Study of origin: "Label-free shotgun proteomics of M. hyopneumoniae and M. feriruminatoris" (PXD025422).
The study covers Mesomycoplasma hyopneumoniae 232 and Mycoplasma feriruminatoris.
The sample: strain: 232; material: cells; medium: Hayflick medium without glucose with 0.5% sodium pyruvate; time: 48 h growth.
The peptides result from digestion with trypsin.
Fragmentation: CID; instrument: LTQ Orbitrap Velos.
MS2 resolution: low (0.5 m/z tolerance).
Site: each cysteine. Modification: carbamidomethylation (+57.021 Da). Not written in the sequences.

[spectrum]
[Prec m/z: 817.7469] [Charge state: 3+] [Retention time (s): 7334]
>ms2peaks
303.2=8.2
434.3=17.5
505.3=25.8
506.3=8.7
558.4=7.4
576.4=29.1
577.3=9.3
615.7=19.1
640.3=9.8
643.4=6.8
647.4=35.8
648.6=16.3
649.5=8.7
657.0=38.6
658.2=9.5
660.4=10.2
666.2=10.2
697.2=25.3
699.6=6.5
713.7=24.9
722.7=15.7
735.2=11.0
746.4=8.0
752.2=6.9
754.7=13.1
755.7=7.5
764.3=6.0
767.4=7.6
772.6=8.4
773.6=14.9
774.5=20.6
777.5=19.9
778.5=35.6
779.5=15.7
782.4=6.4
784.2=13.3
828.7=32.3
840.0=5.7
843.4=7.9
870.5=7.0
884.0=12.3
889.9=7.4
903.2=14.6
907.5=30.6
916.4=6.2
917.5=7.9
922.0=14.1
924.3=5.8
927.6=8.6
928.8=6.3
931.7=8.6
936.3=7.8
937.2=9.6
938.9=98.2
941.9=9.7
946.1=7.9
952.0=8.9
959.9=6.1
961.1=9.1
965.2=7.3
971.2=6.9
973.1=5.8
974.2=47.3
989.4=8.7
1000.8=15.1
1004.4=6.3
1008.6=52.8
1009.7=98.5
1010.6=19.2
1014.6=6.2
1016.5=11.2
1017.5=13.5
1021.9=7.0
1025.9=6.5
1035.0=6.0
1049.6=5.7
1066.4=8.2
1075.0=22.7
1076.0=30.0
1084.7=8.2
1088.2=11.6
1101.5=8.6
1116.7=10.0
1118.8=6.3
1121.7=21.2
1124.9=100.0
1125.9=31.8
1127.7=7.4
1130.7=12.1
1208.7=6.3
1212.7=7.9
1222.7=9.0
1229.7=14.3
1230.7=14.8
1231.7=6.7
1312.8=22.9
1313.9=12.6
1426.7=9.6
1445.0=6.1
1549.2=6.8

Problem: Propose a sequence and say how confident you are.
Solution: VVANFENLENVTITEMAAAMVGK
Confidence: 99%

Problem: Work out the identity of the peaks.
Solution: 1124.9 (b21^2), 1009.7 (b19^2), 938.9 (b17^2), 1008.6 (y10), 974.2 (b18^2), 657.0 (b12-18^2), 647.4 (y7), 778.5 (y8), 828.7 (b15-18^2), 907.5 (y9), 576.4 (y6), 505.3 (y5), 1075.0 (b20^2), 1121.7 (y11), 774.5 (b7), 615.7 (b11^2), 434.3 (y4), 779.5 (y8 M+1), 722.7 (b13^2), 1000.8 (b19-18^2), 903.2 (b16^2), 1229.7 (b11), 1130.7 (b10), 1016.5 (b9), 660.4 (b6), 666.2 (b12^2), 577.3 (y6 M+1), 961.1 (y18^2), 1222.7 (y12), 506.3 (y5 M+1), 303.2 (y3), 1212.7 (b11-17), 558.4 (y6-18), 965.2 (b18-18^2), 870.5 (b8-17), 643.4 (b6-17)

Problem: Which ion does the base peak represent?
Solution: m/z 1124.9: b21^2, the first 21 residues (VVANFENLENVTITEMAAAMV), charge 2+.

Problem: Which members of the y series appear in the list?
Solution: y3, y4, y5, y6, y7, y8, y9, y10, y11, y12 and y18.

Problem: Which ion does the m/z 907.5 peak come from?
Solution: m/z 907.5 is assigned as y9, that is, the last 9 residues (EMAAAMVGK), charge 1+.